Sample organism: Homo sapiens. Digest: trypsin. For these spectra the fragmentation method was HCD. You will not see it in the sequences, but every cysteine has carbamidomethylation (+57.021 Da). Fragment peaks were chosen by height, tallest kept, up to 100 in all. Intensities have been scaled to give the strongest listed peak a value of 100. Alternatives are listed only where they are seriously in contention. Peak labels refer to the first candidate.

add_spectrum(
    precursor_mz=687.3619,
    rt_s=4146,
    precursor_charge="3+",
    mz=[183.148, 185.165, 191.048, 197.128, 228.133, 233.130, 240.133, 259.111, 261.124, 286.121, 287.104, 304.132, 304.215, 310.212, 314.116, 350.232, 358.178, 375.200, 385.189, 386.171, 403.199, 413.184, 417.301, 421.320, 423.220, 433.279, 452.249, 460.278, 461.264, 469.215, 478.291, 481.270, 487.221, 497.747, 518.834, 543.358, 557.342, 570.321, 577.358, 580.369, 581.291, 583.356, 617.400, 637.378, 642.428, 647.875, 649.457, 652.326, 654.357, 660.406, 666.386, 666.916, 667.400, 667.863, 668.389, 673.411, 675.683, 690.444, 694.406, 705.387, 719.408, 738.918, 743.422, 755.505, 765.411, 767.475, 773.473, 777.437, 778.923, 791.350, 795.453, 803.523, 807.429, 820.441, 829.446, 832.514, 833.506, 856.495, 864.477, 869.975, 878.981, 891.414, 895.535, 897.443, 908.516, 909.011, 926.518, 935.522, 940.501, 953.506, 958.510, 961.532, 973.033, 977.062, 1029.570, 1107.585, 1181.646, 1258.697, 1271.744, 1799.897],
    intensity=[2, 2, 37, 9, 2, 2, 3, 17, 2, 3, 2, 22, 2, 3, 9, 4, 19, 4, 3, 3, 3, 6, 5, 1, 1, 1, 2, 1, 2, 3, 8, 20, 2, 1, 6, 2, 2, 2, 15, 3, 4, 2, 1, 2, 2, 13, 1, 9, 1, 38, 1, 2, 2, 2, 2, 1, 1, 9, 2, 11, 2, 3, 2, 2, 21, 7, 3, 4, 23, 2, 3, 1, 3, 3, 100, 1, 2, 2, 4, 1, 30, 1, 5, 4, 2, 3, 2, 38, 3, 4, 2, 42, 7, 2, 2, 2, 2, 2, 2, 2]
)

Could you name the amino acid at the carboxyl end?
R = arginine.

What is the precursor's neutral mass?
2059.064 Da, from (m/z − 1.00728) × 3.

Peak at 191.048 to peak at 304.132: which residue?
The gap amounts to 113.084; the matching residue is leucine or isoleucine (L/I) at residue mass 113.084.

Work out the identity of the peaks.
m/z 557.342: y5
m/z 767.475: y7
m/z 518.834: y9²⁺
m/z 583.356: y10²⁺
m/z 647.875: y11²⁺
m/z 705.387: y12²⁺
m/z 778.923: y13²⁺
m/z 829.446: y14²⁺
m/z 878.981: y15²⁺
m/z 935.522: y16²⁺
m/z 191.048: b1
m/z 304.132: b2
m/z 403.199: b3
m/z 820.441: y14-H2O²⁺
m/z 869.975: y15-H2O²⁺
m/z 926.518: y16-H2O²⁺
m/z 240.133: b2-CH4SO
m/z 286.121: b2-H2O
m/z 385.189: b3-H2O
m/z 197.128: internal-PV
m/z 310.212: internal-LPV

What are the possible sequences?
  [+43.0058]-M[+15.9949]LVTFDEELRPLPVSVR (almost certain)

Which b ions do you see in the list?
b1, b2 and b3.